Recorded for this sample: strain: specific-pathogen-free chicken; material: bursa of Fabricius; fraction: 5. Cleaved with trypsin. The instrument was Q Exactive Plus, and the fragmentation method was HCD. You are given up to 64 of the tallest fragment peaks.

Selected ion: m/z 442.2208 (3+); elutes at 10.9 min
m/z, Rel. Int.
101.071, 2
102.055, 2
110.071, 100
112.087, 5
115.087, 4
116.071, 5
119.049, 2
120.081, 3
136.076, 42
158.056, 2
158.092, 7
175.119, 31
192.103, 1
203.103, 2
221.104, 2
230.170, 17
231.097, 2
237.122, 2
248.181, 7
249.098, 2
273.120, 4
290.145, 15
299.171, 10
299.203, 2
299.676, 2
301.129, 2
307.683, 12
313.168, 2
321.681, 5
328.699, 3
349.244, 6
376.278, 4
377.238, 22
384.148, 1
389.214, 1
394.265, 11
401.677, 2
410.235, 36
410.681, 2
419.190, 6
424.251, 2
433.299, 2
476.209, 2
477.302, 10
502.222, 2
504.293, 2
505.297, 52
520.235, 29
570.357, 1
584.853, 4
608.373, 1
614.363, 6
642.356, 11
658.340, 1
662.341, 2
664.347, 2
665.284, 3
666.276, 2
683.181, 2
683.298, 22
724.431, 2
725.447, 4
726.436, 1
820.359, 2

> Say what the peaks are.
imm H 110.07
b2 505.30
imm Y 136.08
y1 175.12
y4 520.24
y5 683.30
b1 377.24
intact tag 230.17
y2 290.15
b3 642.36
a2 477.30
y1-NH3 158.09
a1 349.24
a3 614.36
y3 419.19
b3++ 321.68
imm R-NH3 112.09
y2-NH3 273.12
y5-H2O 665.28
imm F 120.08
HY internal 301.13
TE internal 231.10
imm Q 101.07
b3-NH3++ 313.17
y6++ 410.68
y5-NH3 666.28
imm E 102.06
y4-H2O 502.22
y6-H2O++ 401.68
TE-CO internal 203.10
y6 820.36

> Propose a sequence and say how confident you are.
{"[TMT6plex]-FQHYTEDR": "99%"}

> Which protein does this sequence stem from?
ATP binding cassette subfamily A member 3 (ABCA3, A0A8V0Z1U4), residues 1725 to 1732.

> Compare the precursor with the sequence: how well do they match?
The theoretical m/z is 442.2210, which gives an error of -0.4 ppm.

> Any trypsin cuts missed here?
No site was missed.

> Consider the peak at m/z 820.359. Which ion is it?
m/z 820.359 is labelled y6, which refers to the last 6 residues (HYTEDR), charge 1+.